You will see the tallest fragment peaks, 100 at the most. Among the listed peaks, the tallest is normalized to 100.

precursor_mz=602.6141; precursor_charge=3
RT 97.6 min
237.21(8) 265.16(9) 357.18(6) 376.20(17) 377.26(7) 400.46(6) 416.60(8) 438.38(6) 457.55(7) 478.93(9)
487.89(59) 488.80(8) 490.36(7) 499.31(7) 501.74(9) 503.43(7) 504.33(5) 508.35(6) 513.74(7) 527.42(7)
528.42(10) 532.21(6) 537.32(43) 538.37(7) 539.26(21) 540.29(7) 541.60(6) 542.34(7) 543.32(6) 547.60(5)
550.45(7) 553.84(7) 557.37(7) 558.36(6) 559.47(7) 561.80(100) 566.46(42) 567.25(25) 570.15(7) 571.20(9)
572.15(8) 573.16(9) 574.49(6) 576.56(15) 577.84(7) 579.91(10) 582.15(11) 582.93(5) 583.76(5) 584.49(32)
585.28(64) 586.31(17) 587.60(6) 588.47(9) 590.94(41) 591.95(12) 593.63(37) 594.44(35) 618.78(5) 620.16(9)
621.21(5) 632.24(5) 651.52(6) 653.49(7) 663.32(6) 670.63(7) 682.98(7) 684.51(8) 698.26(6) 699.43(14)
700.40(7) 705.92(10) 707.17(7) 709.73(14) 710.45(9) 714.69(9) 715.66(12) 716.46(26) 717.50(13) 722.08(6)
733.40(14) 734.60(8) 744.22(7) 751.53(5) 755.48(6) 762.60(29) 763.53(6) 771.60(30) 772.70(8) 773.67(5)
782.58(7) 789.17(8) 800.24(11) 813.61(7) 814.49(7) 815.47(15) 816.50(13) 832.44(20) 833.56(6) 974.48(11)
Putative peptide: TYLGNALVC[Propionamide]TC[Carbamidomethyl]YGGSR 90%
Modified residues: propionamide on C9 and carbamidomethylation on C11; Elemental formula: C76H120N22O25S2; Monoisotopic mass: 1804.8236 Da; Error: -1.8 ppm; Share of listed intensity explained: 27%; Bond coverage: 9 of 15; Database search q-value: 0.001; Protein match: Fibronectin (FN1, P02751); Protein positions: 68-83; Precursor neutral mass: 1804.820 Da
Labelled peaks: a2 (237.21), b2 (265.16), y4 (376.20), y8^2+ (487.89), b5-NH3 (532.21), y9^2+ (537.32), y5 (539.26), y5 isotope (540.29), y10^2+ (593.63), y6 (699.43), y6 isotope (700.40), y13^2+ (714.69), b7 (733.40), b7 isotope (734.60), y14^2+ (771.60), y7 (800.24), b8-H2O (814.49), b8 (832.44), b8 isotope (833.56), y8 (974.48)

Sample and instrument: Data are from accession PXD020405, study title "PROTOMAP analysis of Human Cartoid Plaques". Sample origin: Homo sapiens. Sample details: material: carotid atherosclerotic plaque tissue; clinical group: carotid atherosclerosis; method: SDS-PAGE in-gel tryptic digest, label-free LC-MS/MS; fraction: gel band 2. Protease: trypsin. Fragmentation by CID. Expect fragment mass errors of up to 0.5 m/z.